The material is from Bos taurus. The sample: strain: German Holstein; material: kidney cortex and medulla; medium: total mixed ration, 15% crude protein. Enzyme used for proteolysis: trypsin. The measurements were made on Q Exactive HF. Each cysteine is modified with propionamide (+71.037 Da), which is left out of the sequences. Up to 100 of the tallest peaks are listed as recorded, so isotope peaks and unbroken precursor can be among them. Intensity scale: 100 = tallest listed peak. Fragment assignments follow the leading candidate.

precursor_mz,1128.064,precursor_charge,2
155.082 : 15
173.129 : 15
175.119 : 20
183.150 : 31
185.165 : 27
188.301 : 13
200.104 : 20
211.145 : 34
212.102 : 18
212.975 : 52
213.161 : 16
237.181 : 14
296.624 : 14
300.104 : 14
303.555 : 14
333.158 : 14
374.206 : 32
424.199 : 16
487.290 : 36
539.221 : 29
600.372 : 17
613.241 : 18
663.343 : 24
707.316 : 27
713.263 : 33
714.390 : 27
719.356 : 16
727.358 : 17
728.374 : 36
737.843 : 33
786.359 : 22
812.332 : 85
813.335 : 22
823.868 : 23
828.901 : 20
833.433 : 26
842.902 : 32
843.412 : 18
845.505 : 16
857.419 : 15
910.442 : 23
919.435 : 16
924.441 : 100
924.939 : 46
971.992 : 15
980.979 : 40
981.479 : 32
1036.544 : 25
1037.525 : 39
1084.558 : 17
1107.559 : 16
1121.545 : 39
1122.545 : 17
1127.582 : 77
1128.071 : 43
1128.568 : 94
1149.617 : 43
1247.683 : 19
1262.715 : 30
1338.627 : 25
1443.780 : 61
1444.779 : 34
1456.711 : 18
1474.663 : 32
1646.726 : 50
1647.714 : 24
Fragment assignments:
1247.68	y10
1443.78	y12
200.10	b2
424.20	b4
539.22	b5
713.26	b6
812.33	b7
1121.55	b10
1474.66	b13
737.84	b13²⁺
786.36	b14²⁺
842.90	b15²⁺
924.44	b16²⁺
980.98	b17²⁺
1037.53	b18²⁺
971.99	b17-H2O²⁺
183.15	int PL-CO
185.17	int VL-CO
211.15	int PL
213.16	int VL
374.21	int PLY
487.29	int PLYI
600.37	int PLYIL
663.34	int PVLSEH
813.34	b7 13C
924.94	b16²⁺ 13C
981.48	b17²⁺ 13C
1122.55	b10 13C
1444.78	y12 13C
Potential peptides:
1. AQSHDCVPVLSEHPLYILY, probability 0.99
Modifications: only the fixed ones
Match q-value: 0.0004
Cleavage: one end was not made by the enzyme
Order not shown by the fragments: A1-Q2, S3-H4, P8-V9, S11-H13